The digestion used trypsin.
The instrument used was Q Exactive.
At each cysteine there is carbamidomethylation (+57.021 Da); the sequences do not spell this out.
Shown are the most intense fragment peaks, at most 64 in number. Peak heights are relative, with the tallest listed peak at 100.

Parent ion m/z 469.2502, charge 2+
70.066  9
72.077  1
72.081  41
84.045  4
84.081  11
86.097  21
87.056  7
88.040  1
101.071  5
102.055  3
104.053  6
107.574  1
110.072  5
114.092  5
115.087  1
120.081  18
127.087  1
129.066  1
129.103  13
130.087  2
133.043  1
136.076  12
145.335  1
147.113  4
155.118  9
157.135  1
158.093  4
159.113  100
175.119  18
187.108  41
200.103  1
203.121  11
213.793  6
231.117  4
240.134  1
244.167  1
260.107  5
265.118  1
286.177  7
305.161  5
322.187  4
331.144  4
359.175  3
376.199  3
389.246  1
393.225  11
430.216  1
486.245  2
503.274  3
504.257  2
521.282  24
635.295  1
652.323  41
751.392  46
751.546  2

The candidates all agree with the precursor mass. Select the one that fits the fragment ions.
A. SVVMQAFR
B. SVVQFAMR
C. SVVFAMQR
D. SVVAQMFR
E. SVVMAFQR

Choice A, SVVMQAFR.

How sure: very high
Assigned peaks: {"y1+": 175.12, "y2+": 322.19, "y3+": 393.23, "y4+": 521.28, "y5+": 652.32, "y6+": 751.39, "y6++": 376.20, "b2+": 187.11, "b3+": 286.18, "y1-NH3+": 158.09, "y2-NH3+": 305.16, "y4-H2O+": 503.27, "y4-NH3+": 504.26, "y5-NH3+": 635.30, "a2+": 159.11, "QA internal": 200.10, "VM-CO internal": 203.12, "VM internal": 231.12, "MQ internal": 260.11, "MQA internal": 331.14, "VMQ internal": 359.18, "immonium V": 72.08, "immonium Q-NH3": 84.05, "immonium Q": 101.07, "immonium M": 104.05, "immonium F": 120.08}